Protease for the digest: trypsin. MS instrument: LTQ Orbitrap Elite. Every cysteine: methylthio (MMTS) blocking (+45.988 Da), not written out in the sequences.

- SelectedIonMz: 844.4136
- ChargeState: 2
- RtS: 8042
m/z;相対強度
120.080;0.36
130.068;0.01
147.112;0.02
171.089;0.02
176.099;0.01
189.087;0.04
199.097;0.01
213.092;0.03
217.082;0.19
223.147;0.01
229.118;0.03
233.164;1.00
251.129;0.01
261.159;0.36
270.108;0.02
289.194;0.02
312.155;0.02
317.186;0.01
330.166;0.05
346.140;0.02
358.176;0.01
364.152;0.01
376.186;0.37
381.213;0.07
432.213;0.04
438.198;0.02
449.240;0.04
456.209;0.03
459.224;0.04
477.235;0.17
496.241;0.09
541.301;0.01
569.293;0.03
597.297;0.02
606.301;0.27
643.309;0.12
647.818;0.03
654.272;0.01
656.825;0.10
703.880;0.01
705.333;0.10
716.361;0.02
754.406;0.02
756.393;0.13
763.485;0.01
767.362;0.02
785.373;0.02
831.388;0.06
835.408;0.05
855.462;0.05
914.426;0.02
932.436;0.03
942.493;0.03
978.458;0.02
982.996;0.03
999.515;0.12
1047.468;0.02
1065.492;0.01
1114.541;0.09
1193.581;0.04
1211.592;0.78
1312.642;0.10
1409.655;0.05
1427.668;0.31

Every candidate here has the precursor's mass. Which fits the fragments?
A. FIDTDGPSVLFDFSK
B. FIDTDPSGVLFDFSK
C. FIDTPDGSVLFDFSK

Answer: C
Matching b and y ions: 16 for A, 16 for B and 18 for C.

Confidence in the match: 99%
Peak labels:
233.164: a2+
1211.592: y11+
376.186: b3+
261.159: b2+
120.080: imm(F)
1427.668: y13+
606.301: y11++
217.082: int DT
477.235: b4+
756.393: y6+
643.309: y5+
999.515: y9+
1312.642: y12+
656.825: y12++
705.333: y13-H2O++
496.241: y4+
1114.541: y10+
381.213: y3+
835.408: p-H2O++
855.462: y7+
330.166: int IDT
1409.655: y13-H2O+
189.087: int DT-CO
459.224: b4-H2O+
1193.581: y11-H2O+
449.240: a4+
229.118: int ID
942.493: y8+
456.209: int PDGSV
932.436: b9+
569.293: int PDGSVL
647.818: y12-H2O++
147.112: y1+
914.426: b9-H2O+
597.297: y11-H2O++
270.108: int PDG
312.155: int IDT-H2O
358.176: b3-H2O+